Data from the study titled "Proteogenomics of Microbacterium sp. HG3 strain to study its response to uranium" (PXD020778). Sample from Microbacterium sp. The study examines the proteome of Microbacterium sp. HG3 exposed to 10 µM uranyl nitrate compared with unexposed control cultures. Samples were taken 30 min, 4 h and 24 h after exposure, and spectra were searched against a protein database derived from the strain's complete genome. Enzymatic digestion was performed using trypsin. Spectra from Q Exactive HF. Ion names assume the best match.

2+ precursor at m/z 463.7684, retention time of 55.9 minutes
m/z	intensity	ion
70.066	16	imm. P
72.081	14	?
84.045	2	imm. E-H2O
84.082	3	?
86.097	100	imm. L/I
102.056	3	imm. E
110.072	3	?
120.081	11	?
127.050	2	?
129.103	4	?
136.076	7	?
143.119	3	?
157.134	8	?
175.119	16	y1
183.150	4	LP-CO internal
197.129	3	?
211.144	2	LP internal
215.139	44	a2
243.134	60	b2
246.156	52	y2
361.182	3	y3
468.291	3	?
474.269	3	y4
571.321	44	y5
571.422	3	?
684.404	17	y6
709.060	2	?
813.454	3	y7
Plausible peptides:
1) LELPLDAR (99%)
Mods: none
Formula: C41H71N11O13
Precursor mass error: -1.1 ppm
Backbone bonds with an ion: 7 of 7
Protein match: Transcription-repair-coupling factor (mfd, A0AAD3ZZ97)
Residues: 1033-1040
Order taken from the database: none